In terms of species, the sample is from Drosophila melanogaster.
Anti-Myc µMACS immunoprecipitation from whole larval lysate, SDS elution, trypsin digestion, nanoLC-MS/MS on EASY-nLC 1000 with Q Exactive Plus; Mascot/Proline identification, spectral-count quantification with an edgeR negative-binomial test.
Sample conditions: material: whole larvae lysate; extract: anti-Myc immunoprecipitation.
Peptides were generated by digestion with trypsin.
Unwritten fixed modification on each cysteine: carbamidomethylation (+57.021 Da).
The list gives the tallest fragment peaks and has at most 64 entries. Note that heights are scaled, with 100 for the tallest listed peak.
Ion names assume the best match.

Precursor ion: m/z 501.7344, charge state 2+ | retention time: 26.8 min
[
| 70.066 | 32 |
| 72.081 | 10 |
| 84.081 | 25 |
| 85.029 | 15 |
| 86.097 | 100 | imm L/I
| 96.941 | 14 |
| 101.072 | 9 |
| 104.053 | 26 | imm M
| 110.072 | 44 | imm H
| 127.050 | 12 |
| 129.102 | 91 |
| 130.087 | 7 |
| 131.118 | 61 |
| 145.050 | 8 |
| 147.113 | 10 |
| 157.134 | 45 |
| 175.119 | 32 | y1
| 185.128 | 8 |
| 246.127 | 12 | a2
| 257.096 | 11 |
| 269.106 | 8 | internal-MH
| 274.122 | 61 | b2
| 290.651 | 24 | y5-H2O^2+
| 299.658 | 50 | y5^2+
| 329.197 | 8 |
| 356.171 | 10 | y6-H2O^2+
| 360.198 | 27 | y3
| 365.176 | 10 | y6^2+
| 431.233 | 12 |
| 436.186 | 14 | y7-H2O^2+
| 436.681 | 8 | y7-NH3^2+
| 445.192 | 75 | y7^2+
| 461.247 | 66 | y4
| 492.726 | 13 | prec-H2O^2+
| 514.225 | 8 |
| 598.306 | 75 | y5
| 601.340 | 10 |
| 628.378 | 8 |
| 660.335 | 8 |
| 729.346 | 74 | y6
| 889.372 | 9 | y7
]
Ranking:
  LCMHTANR [near certain]
Mods: only the fixed ones
Chemical formula: C39H67N15O12S2
Matched intensity: 64%
Cleavages seen: 6 of 7
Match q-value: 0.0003
Organism: Drosophila melanogaster
Residues whose order the peaks leave open: A6-N7